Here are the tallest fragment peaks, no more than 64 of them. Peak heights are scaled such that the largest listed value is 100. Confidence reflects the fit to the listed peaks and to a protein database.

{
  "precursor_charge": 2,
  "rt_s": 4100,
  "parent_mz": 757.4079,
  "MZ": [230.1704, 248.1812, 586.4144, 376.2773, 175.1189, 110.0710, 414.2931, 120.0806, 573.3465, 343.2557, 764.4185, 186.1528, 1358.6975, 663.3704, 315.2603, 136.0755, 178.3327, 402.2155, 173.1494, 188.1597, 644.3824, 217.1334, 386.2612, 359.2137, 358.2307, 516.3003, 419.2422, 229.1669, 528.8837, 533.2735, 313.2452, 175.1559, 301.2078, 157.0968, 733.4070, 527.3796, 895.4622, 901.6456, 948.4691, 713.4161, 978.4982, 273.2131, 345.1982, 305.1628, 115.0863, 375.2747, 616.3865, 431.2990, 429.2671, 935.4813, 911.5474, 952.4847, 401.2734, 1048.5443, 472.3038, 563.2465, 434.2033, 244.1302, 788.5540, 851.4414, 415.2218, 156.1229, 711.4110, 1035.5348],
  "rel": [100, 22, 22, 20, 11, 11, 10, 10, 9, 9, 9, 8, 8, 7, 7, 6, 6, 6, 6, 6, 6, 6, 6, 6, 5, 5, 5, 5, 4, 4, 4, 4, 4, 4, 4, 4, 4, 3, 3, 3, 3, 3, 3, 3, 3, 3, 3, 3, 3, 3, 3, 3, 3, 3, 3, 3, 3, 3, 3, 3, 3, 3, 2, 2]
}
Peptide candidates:
  [+229.1629]-AGASFTMTVPFR (99%)
Elemental formula: C66[13C]4H109N16[15N]O18S
Explained intensity: 41%
Backbone bonds with an ion: 9 of 11
Source protein: Titin (TTN, Q8WZ42)
Location: 27127-27138
Organism: Homo sapiens
Peaks accounted for:
ion	m/z
y1+	175.1189
y3+	419.2422
y7+	851.4414
b1+	301.2078
b2+	358.2307
b3+	429.2671
b4+	516.3003
b5+	663.3704
b6+	764.4185
b7+	895.4622
y2-NH3+	305.1628
y3-NH3+	402.2155
b8-H2O+	978.4982
a1+	273.2131
a3+	401.2734
imm. F	120.0806
intact tag	230.1704

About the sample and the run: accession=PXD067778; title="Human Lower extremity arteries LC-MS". The sample was prepared from Homo sapiens. Conditions of this sample: material: lower extremity artery. The digesting enzyme was trypsin. For these measurements the instrument was TripleTOF 5600 and fragmentation was done by HCD.